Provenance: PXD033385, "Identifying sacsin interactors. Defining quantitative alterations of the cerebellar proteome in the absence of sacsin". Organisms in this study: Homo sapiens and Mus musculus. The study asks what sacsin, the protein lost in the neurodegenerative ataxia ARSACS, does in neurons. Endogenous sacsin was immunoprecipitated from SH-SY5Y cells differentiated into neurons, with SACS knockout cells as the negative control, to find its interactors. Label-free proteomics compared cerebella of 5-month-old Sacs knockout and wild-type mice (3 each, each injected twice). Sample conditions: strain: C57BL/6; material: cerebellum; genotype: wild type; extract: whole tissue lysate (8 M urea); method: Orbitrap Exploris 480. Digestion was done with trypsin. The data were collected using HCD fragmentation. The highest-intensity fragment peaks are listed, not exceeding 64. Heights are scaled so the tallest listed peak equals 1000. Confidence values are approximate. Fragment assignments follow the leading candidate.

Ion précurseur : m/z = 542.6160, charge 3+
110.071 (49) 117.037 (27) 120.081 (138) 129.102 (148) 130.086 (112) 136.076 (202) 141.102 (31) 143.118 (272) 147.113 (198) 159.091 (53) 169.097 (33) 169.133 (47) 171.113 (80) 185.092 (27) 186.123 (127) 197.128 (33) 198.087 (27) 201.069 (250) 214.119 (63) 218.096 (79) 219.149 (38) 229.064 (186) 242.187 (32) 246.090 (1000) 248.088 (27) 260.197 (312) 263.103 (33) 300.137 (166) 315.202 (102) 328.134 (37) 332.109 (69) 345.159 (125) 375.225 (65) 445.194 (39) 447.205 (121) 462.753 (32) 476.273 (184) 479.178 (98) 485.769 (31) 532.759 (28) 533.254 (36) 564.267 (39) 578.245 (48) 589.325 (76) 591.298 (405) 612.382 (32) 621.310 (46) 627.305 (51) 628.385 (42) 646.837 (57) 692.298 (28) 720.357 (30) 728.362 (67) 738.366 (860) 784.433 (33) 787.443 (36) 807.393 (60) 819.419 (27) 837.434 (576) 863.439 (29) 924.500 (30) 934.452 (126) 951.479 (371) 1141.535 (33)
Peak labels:
ion	m/z
y1 +K	147.113
y3 +PA	315.202
y7	787.443
y8 +H	924.500
y8^2	462.753
y11^2 +GPV	589.325
y12^2 +D	646.837
y13^2 +Y	728.362
b2 +GL	171.113
y1-18	129.102
y1-17	130.086
a2	143.118
Imm-H	110.071
Imm-Y	136.076
Best candidate: GLYDGPVHEVMLPAK
Confidence: 90%
Next best: none in contention
Mods: none | Elemental formula: C74H116N18O21S | Monoisotopic mass: 1624.8283 Da | Precursor error: -1.3 ppm | Explained intensity: 19% | Backbone bonds with an ion: 7 of 14 | Source protein: Dihydropyrimidinase-related protein 4 (Dpysl4, O35098) | Protein positions: 497-511 | Organism: Mus musculus | Observed mass: 1624.826 Da